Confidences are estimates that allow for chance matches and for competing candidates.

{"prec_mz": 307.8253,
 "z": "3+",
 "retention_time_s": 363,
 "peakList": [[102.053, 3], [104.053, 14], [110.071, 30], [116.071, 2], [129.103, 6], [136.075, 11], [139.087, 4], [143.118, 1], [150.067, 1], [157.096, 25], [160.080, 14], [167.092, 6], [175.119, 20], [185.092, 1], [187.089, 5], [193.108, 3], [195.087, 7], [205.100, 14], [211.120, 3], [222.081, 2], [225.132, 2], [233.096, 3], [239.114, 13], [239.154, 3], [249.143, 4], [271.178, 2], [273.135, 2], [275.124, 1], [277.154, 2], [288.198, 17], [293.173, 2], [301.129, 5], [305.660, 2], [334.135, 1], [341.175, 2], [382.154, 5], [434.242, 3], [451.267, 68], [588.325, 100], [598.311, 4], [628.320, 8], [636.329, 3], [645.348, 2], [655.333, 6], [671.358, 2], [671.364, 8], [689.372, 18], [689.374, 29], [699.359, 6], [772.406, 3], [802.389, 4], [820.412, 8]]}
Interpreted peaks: y1 +R at 175.12; y3 +YL at 451.27; y4 +H at 588.33; y5 +T at 689.37; y6 +M at 820.41; b2 +TM at 233.10; y2-NH3 at 271.18; y3-NH3 at 434.24; y5-H2O at 671.36; a2 at 205.10; int. TH-CO at 211.12; int. TH at 239.11; int. HY-CO at 273.14; int. YL at 277.15; int. HY at 301.13; immonium M at 104.05; immonium H at 110.07; immonium Y at 136.08
Rank 1: TMTHYLR (prob. 99%)
Molecular formula: C40H64N12O11S | Theoretical neutral mass: 920.4538 Da | Precursor mass error: +0.3 ppm | Explained intensity: 66% | Bonds covered: 5 of 6 | Precursor neutral mass: 920.454 Da

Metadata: Cleaved with trypsin.